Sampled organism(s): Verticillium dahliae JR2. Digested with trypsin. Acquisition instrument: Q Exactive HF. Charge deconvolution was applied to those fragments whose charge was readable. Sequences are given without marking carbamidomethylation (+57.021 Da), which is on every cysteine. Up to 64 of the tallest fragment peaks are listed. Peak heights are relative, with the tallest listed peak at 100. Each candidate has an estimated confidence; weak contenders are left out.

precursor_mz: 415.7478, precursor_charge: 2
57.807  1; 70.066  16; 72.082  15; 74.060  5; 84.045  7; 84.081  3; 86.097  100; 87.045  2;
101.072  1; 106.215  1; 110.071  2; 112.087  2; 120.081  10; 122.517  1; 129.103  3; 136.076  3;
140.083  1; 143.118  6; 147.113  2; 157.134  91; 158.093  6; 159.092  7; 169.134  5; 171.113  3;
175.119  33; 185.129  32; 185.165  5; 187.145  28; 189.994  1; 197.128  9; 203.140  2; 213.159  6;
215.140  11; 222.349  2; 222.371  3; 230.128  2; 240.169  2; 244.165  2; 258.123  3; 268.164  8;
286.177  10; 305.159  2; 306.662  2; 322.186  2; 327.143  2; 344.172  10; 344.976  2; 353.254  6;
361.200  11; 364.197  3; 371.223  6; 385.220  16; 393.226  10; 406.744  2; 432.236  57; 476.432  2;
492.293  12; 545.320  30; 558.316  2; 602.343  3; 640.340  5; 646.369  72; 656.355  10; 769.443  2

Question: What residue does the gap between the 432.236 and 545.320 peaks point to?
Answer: Taking the difference yields 113.084, in agreement with leucine or isoleucine (L/I), residue mass 113.084.

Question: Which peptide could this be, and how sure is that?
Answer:
1. ALTLAWR, secure

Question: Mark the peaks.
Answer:
Imm-T	74.060
Imm-L/I	86.097
Imm-R-NH3	112.087
a2	157.134
y1-NH3	158.093
Imm-W	159.092
y1	175.119
b2	185.129
int. LT-CO	187.145
int. LT-H2O	197.128
int. LT	215.140
int. AW-CO	230.128
int. AW	258.123
b3-H2O	268.164
b3	286.177
y2-NH3	344.172
y2	361.200
y6-H2O^2+	371.223
precursor-H2O^2+	406.744
y3	432.236
y4	545.320
y5	646.369

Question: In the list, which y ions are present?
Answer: y1, y2, y3, y4 and y5.

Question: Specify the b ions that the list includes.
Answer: b2 and b3.

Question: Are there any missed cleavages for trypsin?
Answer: Missed cleavages: none.